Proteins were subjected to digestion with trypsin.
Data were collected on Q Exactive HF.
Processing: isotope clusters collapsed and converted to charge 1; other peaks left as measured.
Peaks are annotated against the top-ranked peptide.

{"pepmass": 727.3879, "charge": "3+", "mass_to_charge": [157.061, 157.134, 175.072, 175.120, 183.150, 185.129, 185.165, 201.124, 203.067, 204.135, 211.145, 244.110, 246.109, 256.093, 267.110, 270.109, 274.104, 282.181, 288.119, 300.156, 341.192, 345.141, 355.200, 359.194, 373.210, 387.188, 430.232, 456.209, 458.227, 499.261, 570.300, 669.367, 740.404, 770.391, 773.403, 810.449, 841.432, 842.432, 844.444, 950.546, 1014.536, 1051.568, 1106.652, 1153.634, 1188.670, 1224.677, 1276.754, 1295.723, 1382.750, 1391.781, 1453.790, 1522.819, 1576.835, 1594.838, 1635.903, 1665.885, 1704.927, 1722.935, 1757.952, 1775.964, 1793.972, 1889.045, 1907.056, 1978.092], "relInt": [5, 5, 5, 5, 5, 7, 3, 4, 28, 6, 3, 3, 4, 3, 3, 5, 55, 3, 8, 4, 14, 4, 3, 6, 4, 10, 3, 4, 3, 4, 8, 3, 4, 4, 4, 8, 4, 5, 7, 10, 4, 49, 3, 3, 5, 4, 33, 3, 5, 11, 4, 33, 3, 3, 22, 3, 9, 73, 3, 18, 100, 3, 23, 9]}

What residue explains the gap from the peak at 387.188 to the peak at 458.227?
The gap amounts to 71.039; the matching residue is alanine (A) at residue mass 71.037.

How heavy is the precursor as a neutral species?
By the relation M = (m/z − 1.00728) × 3, M is 2179.142 Da.

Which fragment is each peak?
y2 +GK 204.135, y3 +H 341.192, y5 +GT 499.261, y6 +A 570.300, y7 +V 669.367, y8 +A 740.404, y10 +PI 950.546, y11 +R 1106.652, y13 +GL 1276.754, y14 +D 1391.781, y15 +M 1522.819, y16 +L 1635.903, y17 +S 1722.935, y18 +A 1793.972, y19 +L 1907.056, y20 +A 1978.092, b2 +SD 203.067, b3 +A 274.104, b4 +L 387.188, b5 +A 458.227, y17-H2O 1704.927, y18-H2O 1775.964, y19-H2O 1889.045, b3-H2O 256.093, a2 175.072, a3 246.109, a4 359.194, a5 430.232, internal-AL-CO 157.134, internal-PI-CO 183.150, internal-AL 185.129, internal-SL 201.124, internal-PI 211.145, internal-PIA 282.181, internal-DAL 300.156

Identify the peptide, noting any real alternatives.
SDALASLMDGLRPIAVAGTHGK
Assignment confidence: almost certain

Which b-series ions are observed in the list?
b2, b3, b4 and b5.

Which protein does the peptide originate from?
UDP-N-acetylmuramate--L-alanine ligase (murC, A0ABY3YWV4), residues 102 to 123.

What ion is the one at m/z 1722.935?
m/z: 1722.935 | Ion: y17 | Description: the last 17 residues (SLMDGLRPIAVAGTHGK), charge 1+

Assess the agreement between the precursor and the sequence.
Since the calculated m/z is 727.3879, the error works out to 0.0 ppm.